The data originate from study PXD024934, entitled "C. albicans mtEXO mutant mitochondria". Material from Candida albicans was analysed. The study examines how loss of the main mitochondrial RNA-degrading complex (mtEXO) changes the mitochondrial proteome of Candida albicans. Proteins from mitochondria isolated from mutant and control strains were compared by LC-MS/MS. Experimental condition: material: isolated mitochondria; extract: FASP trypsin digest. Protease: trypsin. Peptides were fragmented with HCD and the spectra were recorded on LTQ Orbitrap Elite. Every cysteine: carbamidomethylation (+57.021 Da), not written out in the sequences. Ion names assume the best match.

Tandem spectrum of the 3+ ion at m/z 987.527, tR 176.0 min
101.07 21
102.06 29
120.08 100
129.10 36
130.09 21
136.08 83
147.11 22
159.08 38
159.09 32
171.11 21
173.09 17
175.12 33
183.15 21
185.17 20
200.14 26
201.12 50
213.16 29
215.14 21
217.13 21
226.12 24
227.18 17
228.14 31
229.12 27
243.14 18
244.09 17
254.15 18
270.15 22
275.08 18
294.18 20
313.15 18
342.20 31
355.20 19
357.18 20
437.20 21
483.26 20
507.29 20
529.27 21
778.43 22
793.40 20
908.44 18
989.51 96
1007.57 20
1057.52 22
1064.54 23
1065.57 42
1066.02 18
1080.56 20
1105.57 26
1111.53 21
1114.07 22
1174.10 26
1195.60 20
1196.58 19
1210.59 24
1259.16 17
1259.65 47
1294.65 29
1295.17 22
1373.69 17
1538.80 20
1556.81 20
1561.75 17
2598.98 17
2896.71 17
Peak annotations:
120.08  imm. F
129.10  y1-H2O
130.09  y1-NH3
147.11  y1
159.08  b2
254.15  y4 2+
294.18  y2
355.20  b4-H2O
483.26  b6-H2O
507.29  y4
778.43  y7
1111.53  b12
1174.10  y23 2+
1210.59  b13
1259.16  y25 2+
1259.65  y25 2+ M+1
1294.65  y26 2+
1538.80  y15
Putative peptide: TGLTAGITSAESVVISDTGLSSLTGINVFK + a sodium ion in place of a proton (+21.982 Da) (site open) (weak)
Precursor neutral mass: 2959.559 Da